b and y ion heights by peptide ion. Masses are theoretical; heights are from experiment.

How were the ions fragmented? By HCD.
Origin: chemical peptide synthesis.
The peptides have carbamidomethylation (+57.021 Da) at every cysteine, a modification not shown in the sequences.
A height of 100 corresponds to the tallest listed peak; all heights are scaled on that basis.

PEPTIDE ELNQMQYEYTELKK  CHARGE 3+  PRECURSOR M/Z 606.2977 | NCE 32
  147.113 42 <y1>
  194.650 1 <y3++>
  243.134 23 <b2>
  275.208 47 <y2>
  309.695 12 <y5++>
  357.177 11 <b3>
  388.292 43 <y3>
  391.226 19 <y6++>
  455.748 7 <y7++>
  517.334 33 <y4>
  537.279 29 <y8++>
  601.309 16 <y9++>
  616.276 12 <b5>
  618.382 75 <y5>
  666.829 33 <y10++>
  730.858 8 <y11++>
  781.445 100 <y6>
  787.880 19 <y12++>
  907.398 2 <b7>
  910.488 67 <y7>
  1073.551 82 <y8>
  1201.610 23 <y9>
  1332.650 22 <y10>

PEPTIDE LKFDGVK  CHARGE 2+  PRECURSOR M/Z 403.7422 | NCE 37
  147.113 100 <y1>
  242.186 12 <b2>
  246.181 19 <y2>
  303.203 79 <y3>
  347.200 7 <y6++>
  389.255 7 <b3>
  418.230 96 <y4>
  504.282 3 <b4>
  565.298 88 <y5>
  693.393 24 <y6>

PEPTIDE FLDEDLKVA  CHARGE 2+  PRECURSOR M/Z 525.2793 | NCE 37
  189.123 33 <y2>
  261.160 72 <b2>
  317.218 100 <y3>
  376.187 35 <b3>
  430.302 38 <y4>
  505.229 5 <b4>
  545.329 14 <y5>
  620.256 22 <b5>
  674.372 17 <y6>
  733.340 4 <b6>
  789.399 55 <y7>
  902.483 13 <y8>

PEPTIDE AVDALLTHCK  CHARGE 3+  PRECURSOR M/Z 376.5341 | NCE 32
  147.113 22 <y1>
  171.113 31 <b2>
  222.605 1 <y3++>
  273.129 4 <y4++>
  286.140 20 <b3>
  307.143 100 <y2>
  329.671 8 <y5++>
  357.177 3 <b4>
  386.213 10 <y6++>
  421.731 3 <y7++>
  444.202 62 <y3>
  479.245 6 <y8++>
  545.250 92 <y4>
  658.334 78 <y5>
  771.418 29 <y6>
  842.455 6 <y7>
  957.482 5 <y8>

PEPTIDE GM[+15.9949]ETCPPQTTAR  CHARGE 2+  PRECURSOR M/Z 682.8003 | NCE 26
  175.119 2 <y1>
  205.064 13 <b2>
  246.156 3 <y2>
  334.107 12 <b3>
  347.204 3 <y3>
  385.711 8 <y7++>
  435.154 12 <b4>
  448.251 6 <y4>
  465.727 4 <y8++>
  580.772 4 <y10++>
  595.185 18 <b5>
  654.290 2 <y11++>
  673.363 9 <y6>
  692.238 2 <b6>
  770.416 100 <y7>
  917.349 2 <b8>
  930.446 28 <y8>
  1031.494 15 <y9>
  1160.536 11 <y10>

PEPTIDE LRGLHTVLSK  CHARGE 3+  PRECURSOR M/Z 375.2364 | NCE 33
  147.113 53 <y1>
  234.145 72 <y2>
  289.182 64 <b5++>
  327.214 28 <b3>
  339.706 100 <b6++>
  347.229 44 <y3>
  389.240 27 <b7++>
  440.298 59 <b4>
  547.345 12 <y5>
  577.357 43 <b5>
  678.405 19 <b6>

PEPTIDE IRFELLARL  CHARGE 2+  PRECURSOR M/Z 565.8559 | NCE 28
  132.102 11 <y1>
  270.192 5 <b2>
  500.309 11 <b8++>
  509.314 100 <y8++>
  546.303 6 <b4>
  772.472 8 <b6>
  861.519 15 <y7>

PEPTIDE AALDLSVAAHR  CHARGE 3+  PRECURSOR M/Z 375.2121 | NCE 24
  143.081 36 <b2>
  175.119 16 <y1>
  227.630 5 <y4++>
  256.166 3 <b3>
  277.164 8 <y5++>
  312.178 13 <y2>
  320.680 15 <y6++>
  371.193 3 <b4>
  377.222 43 <y7++>
  383.215 27 <y3>
  434.735 62 <y8++>
  454.252 61 <y4>
  484.277 4 <b5>
  491.277 100 <y9++>
  526.796 35 <y10++>
  553.320 29 <y5>
  640.353 41 <y6>
  753.437 9 <y7>
  868.464 11 <y8>